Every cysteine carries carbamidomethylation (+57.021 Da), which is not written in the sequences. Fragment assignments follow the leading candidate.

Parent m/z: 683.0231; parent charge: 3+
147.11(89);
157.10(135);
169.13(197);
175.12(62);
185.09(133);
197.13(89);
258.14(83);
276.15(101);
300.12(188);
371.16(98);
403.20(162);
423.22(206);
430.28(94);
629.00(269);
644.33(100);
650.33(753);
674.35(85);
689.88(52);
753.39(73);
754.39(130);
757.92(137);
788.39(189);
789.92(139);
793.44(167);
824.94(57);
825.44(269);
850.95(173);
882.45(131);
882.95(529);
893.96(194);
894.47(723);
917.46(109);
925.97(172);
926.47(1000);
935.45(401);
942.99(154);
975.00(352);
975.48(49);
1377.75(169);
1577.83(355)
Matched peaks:
  276.15 y2 +EK
  423.22 y3 +F
  1377.75 y12
  1577.83 y14 +AE
  824.94 y15(2+) +A
  882.45 y16(2+) +D
  925.97 y17(2+) +S
  197.13 b2 +VP
  258.14 y2-H2O
  893.96 y17-CH4SO(2+)
  917.46 y17-NH3(2+)
  169.13 a2
Peptide call: VPSDAAEALRSPLM[Oxidation]GIFEK, high
Calculated monoisotopic mass: 2046.0456 Da; Precursor error: +0.9 ppm; Share of listed intensity explained: 22%; Backbone bonds with an ion: 7 of 18; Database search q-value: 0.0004; Protein match: Rab GDP dissociation inhibitor (SMACR_01701, A0A8S9A132); Location: 129-147; Order not fixed by the main ion series: V1-P2, A6-E7, A8-I16, E18-K19

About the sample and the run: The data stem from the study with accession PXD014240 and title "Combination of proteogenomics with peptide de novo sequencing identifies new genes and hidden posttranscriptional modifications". Source species: Sordaria macrospora. Experimental condition: strain: R19027 (wild type); genotype: wild type; genome: PRJNA391581; material: mycelium; time: 7 days; medium: BMM liquid medium; method: trypsin digestion, pH 8. Proteolytic enzyme: trypsin.